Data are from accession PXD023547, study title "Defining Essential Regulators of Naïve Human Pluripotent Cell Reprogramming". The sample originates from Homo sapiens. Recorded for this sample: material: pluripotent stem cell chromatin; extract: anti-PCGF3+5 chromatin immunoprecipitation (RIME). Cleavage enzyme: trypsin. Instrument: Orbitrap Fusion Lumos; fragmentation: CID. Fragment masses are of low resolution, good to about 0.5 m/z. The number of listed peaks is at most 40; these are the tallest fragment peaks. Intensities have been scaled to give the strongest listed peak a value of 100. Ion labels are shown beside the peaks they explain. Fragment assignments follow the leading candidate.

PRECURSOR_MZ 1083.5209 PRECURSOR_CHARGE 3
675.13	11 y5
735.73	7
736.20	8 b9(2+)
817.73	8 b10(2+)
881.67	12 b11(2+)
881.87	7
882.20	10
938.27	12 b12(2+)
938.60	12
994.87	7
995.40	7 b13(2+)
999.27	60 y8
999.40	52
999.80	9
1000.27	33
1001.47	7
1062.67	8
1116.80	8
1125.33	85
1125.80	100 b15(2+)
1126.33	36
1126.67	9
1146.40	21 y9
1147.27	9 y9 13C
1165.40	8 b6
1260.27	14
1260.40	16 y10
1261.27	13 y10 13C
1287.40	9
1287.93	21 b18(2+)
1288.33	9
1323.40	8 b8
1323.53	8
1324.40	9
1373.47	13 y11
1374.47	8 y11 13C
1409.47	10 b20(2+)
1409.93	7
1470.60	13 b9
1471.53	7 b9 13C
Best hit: (tmtpro)-FNK(succ)DQQSAFYEILNM(ox)PNLNEEQR - 85%
Mods: a TMTpro tag on the N-terminus, succinylation on K3 and oxidation on M15
Formula: C135[13C]7H215N35[15N]2O48S
Calculated monoisotopic mass: 3247.5416 Da
Explained intensity: 51%
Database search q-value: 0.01
Observed mass: 3247.541 Da
Order not shown by the fragments: F1-Q6, S7-A8, P16-L18, N19-E20, E21-R23